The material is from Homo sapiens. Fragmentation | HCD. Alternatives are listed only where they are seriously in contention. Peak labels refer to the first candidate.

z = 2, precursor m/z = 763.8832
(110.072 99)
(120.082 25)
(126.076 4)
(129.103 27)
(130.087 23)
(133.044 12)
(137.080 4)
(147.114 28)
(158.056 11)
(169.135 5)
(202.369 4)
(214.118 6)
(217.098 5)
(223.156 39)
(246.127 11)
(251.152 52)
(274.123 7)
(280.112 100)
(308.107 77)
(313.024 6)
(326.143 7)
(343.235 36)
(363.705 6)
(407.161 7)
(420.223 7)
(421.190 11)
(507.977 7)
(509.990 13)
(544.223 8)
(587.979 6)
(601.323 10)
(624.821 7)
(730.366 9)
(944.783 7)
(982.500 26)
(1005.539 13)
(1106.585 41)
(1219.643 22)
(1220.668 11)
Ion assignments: 147.114 = y1+ +K | 343.235 = y3+ +PV | 601.323 = y5+ +EE | 730.366 = y6+ +E | 1005.539 = y8+ +FK | 1106.585 = y9+ +T | 1219.643 = y10+ +I | 308.107 = b2+ +C[Carbamidomethyl]F | 421.190 = b3+ +I | 129.103 = y1-H2O+ | 130.087 = y1-NH3+ | 133.044 = a1+ | 280.112 = a2+ | 120.082 = immonium F
Possible peptides:
1) C[Carbamidomethyl]FITFKEEEPVK - 0.99
Modified residues: carbamidomethylation on C1
Molecular formula: C70H107N15O21S
Calculated mass: 1525.7487 Da
Precursor mass error: +2.1 ppm
Neutral mass: 1525.752 Da
Residues whose order the peaks leave open: C1-F2, F5-K6, P10-V11